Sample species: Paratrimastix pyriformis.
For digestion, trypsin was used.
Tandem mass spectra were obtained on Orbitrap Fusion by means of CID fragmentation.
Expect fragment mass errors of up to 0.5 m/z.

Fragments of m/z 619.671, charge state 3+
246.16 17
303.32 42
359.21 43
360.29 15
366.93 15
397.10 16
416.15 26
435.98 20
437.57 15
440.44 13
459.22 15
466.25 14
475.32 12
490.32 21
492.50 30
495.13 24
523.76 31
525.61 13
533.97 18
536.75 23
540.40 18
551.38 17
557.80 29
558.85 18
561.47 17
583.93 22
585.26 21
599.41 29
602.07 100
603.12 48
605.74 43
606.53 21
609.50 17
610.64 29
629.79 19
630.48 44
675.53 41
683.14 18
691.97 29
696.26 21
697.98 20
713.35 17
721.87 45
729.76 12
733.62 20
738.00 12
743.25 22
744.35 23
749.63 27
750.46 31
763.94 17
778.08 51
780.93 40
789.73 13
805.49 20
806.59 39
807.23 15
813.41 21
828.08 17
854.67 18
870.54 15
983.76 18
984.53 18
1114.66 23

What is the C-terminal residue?
R (arginine).

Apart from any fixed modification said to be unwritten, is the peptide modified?
The answer is no.

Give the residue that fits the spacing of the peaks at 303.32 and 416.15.
A gap of 112.83 fits leucine or isoleucine (L/I), residue mass 113.08.

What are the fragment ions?
303.32 y(2) +QR, 416.15 y(3) +L, 630.48 y(5) +DV, 806.59 y(14)^2, 246.16 b(2) +NM, 359.21 b(3) +I, 585.26 b(5) +PE, 870.54 b(8) +LTA, 435.98 b(8)^2, 983.76 b(9) +L, 492.50 b(9)^2, 1114.66 b(10) +M, 557.80 b(10)^2, 721.87 b(13)^2 +IDV, 778.08 b(14)^2 +L, 360.29 b(3) isotope

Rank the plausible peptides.
NMIPELTALMIDVLQR, probability 0.99

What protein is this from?
Clathrin heavy chain (PAPYR_10260, A0ABQ8U846), residues 549 to 564.

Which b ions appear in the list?
b2, b3, b5, b8, b9, b10, b13 and b14.

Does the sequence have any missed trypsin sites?
The peptide contains none.

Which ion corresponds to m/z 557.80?
The peak at m/z 557.80 comes from b(10)^2, that is, the first 10 residues (NMIPELTALM), charge 2+.